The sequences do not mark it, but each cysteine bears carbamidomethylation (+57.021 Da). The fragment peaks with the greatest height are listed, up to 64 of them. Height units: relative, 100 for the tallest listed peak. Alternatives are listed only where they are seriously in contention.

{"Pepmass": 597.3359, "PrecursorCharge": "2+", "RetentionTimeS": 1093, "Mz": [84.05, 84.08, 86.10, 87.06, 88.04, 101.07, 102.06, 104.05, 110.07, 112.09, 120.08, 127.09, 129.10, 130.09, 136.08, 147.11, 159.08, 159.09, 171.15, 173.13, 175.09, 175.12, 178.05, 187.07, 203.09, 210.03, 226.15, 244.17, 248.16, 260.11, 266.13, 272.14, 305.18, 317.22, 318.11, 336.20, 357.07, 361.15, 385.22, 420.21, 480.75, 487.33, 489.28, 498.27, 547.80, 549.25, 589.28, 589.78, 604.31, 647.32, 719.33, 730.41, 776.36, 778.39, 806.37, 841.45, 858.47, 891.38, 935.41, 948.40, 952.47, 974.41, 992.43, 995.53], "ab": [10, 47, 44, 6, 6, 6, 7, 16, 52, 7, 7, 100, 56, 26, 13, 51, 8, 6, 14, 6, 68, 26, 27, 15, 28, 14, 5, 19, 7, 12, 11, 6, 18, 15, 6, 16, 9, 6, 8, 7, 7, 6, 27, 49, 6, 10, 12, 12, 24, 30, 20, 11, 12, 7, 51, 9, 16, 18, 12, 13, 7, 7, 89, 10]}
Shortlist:
1. VVHQQDAVGLK (confidence 0.99)
Mods: none | Molecular formula: C52H88N16O16 | Calculated monoisotopic mass: 1192.6564 Da | Precursor error: +0.7 ppm | Matched intensity: 37% | Bonds covered: 8 of 10 | Order not fixed by the main ion series: Q5-D6, G9-L10
Explained peaks: 84.05 is immonium Q-NH3, 84.08 is immonium K-NH3, 86.10 is immonium L/I, 88.04 is immonium D, 101.07 is immonium Q, 110.07 is immonium H, 129.10 is y1-H2O+, 130.09 is y1-NH3+, 147.11 is y1+, 171.15 is a2+, 244.17 is y5++, 317.22 is y3+, 336.20 is b3+, 487.33 is y5+, 498.27 is y9++, 547.80 is y10++, 730.41 is y7+, 778.39 is b7+, 841.45 is y8-NH3+, 858.47 is y8+, 995.53 is y9+

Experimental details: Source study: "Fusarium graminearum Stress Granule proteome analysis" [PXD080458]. The sample originates from Fusarium graminearum. The study characterises heat shock-induced stress granule-like structures in the wheat pathogen Fusarium graminearum, using purification followed by RNA-seq and proteomics. Proteins in the stress granule-enriched fraction were compared with whole-cell lysate under heat shock to find putative stress granule components, such as the mRNA export factor FgYra1. Experimental condition: extract: stress granule-enriched fraction. Proteolysis was carried out with trypsin. Tandem mass spectra were obtained on Q Exactive.